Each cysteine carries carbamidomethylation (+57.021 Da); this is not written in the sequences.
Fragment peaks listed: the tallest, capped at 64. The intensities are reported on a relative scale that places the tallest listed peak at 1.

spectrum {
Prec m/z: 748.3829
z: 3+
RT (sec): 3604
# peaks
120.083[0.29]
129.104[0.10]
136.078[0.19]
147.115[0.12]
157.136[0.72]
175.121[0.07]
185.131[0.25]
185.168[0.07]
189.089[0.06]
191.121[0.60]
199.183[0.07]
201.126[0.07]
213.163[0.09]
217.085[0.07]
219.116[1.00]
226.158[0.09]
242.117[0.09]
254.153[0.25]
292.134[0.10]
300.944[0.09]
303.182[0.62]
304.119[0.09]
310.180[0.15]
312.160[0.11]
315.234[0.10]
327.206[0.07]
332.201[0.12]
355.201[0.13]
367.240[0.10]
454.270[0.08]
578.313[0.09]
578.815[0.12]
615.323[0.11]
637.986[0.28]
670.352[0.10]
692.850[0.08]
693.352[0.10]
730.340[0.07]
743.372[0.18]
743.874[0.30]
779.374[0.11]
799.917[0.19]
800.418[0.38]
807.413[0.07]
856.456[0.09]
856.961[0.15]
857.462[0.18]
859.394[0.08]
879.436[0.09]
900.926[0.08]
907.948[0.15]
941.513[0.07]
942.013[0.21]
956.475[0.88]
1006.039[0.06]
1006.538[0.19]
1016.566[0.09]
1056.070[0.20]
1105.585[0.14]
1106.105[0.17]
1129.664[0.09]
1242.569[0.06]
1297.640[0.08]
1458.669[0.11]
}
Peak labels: 147.12 (y1), 310.18 (y2), 615.32 (y5), 730.34 (y6), 859.39 (y7), 1458.67 (y12), 779.37 (y13++), 879.44 (y15++), 907.95 (y16++), 956.48 (y17++), 637.99 (y17+++), 219.12 (b2), 332.20 (b3), 129.10 (y1-H2O), 191.12 (a2), 242.12 (internal-PGS), 355.20 (internal-IPGS), 454.27 (internal-PGSLV), 120.08 (immonium F), 136.08 (immonium Y)
Suggested sequence: AFIPGSLVTDHFVEDFSAYK
Match probability: 99%
Molecular formula: C106H151N23O31
Calculated monoisotopic mass: 2242.0946 Da
Share of listed intensity explained: 42%
Backbone bonds with an ion: 11 of 19
Source protein: 30S ribosomal protein S1 (rpfA, A0A1D2LUN4)
Location: 125-144
Protein's organism: Brochothrix thermosphacta
Observed mass: 2242.127 Da
Order taken from the database: A1-F2, S6-L7, T9-V13, F16-A18

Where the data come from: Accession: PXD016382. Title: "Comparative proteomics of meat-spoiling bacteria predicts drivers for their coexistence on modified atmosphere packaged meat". Sample conditions: material: bacterial cells; medium: meat simulation medium; time: exponential growth phase. For digestion, trypsin was used. Spectra were acquired by HCD fragmentation; the instrument was Q Exactive HF-X.